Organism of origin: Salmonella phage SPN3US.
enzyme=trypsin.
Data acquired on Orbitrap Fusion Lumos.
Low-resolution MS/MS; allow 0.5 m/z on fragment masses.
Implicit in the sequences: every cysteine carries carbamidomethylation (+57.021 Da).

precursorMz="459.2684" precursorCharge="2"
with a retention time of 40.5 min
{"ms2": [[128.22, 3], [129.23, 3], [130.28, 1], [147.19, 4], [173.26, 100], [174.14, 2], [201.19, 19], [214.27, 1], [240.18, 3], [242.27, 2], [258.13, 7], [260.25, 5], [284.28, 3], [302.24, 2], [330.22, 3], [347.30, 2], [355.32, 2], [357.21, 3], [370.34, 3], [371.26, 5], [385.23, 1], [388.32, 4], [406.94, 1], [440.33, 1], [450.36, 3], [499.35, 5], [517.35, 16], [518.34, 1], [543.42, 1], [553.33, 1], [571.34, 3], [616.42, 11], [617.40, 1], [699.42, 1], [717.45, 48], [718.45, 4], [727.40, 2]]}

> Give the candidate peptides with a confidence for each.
{"SITVEQIK": "confident, 99%"}

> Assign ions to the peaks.
a2 173.26, y6 717.45, b2 201.19, y4 517.35, y5 616.42, y2 260.25, y3-NH3 371.26, y4-H2O 499.35, y6 isotope 718.45, y3 388.32, y1 147.19, y3-H2O 370.34, b3-H2O 284.28, parent-H2O++ 450.36, b3 302.24, y4 isotope 518.34, y5 isotope 617.40

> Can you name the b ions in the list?
b2 and b3.

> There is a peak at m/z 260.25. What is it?
The signal at m/z 260.25 is annotated y2: the last 2 residues (IK), charge 1+.

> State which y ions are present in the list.
y1, y2, y3, y4, y5 and y6.

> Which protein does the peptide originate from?
Uncharacterized protein (SPN3US_0078, G5DEH1), residues 2 to 9.